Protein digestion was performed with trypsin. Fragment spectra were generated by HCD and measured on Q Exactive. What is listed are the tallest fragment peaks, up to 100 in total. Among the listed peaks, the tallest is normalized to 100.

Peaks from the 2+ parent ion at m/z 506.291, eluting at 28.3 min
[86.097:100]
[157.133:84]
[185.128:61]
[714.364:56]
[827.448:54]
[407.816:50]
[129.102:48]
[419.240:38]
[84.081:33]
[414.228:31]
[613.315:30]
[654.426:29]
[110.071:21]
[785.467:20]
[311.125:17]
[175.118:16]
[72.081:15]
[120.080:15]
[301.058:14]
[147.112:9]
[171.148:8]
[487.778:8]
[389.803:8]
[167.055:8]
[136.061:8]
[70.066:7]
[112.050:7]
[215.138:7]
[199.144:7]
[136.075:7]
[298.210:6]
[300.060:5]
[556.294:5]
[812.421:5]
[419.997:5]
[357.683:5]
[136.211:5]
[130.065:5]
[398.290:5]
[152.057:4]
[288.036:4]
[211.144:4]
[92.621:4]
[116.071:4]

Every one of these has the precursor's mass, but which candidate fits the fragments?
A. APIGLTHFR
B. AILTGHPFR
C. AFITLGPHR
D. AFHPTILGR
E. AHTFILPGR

Which one? B, AILTGHPFR.

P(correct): 0.99
Fragment matches: [(70.066, "immonium P"), (86.097, "immonium L/I"), (110.071, "immonium H"), (120.080, "immonium F"), (157.133, "a2"), (175.118, "y1"), (185.128, "b2"), (215.138, "internal LT"), (298.210, "b3"), (357.683, "y6^2"), (414.228, "y7^2"), (419.240, "y3"), (556.294, "y4"), (613.315, "y5"), (714.364, "y6"), (827.448, "y7")]